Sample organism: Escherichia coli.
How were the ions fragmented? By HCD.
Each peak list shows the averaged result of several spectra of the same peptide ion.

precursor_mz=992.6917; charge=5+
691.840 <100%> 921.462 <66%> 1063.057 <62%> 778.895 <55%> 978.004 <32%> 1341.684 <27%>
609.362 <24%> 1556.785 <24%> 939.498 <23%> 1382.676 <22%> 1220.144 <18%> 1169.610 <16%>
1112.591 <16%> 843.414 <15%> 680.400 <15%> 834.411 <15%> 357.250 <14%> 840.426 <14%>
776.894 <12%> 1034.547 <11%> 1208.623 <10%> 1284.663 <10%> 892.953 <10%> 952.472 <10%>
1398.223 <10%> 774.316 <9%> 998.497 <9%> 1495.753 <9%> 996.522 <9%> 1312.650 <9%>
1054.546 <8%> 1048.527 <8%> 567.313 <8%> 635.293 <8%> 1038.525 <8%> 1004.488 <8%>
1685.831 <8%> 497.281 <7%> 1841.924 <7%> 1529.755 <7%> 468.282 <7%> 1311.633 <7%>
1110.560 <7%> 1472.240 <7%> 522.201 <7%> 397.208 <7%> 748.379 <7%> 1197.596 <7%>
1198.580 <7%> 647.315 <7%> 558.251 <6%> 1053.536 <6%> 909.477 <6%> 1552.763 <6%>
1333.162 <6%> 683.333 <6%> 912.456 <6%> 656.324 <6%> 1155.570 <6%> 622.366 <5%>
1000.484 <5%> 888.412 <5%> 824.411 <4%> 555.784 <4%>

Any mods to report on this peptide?
Yes, carbamidomethylation on C8.

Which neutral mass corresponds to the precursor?
From (m/z − 1.00728) × 5 we get 4958.422 Da.

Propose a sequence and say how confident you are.
LPDAVIAC(+57.02)VGGGSNAIGMFADFINETDVGLIGVEPGGHGIETGEHGAPLK
Reliability: 98%
Other possibilities: n/a

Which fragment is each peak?
357.250 is y(3), 622.366 is y(6), 909.477 is y(9), 1038.525 is y(10), 1208.623 is y(12), 1556.785 is y(16), 778.895 is y(16)²⁺, 1685.831 is y(17), 843.414 is y(17)²⁺, 892.953 is y(18)²⁺, 1841.924 is y(19), 921.462 is y(19)²⁺, 978.004 is y(20)²⁺, 1034.547 is y(21)²⁺, 1063.057 is y(22)²⁺, 1112.591 is y(23)²⁺, 1472.240 is y(29)²⁺, 1529.755 is y(30)²⁺, 1155.570 is y(34)³⁺, 397.208 is b(4), 609.362 is b(6), 680.400 is b(7), 840.426 is b(8), 939.498 is b(9), 996.522 is b(10), 1053.536 is b(11), 1110.560 is b(12), 1197.596 is b(13), 1311.633 is b(14), 1382.676 is b(15), 1495.753 is b(16), 1552.763 is b(17), 468.282 is y(5)-NH3, 834.411 is y(17)-H2O²⁺, 912.456 is y(19)-H2O²⁺, 1054.546 is y(22)-NH3²⁺, 1333.162 is y(27)-H2O²⁺, 1169.610 is a(13), 567.313 is int PDAVIA, 1198.580 is b(13) iso1, 1312.650 is b(14) iso1

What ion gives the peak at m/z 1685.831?
m/z 1685.831 is labelled y(17), which refers to the last 17 residues (EPGGHGIETGEHGAPLK), charge 1+.

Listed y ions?
y3, y6, y9, y10, y12, y16, y17, y18, y19, y20, y21, y22, y23, y29, y30 and y34.

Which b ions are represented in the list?
b4, b6, b7, b8, b9, b10, b11, b12, b13, b14, b15, b16 and b17.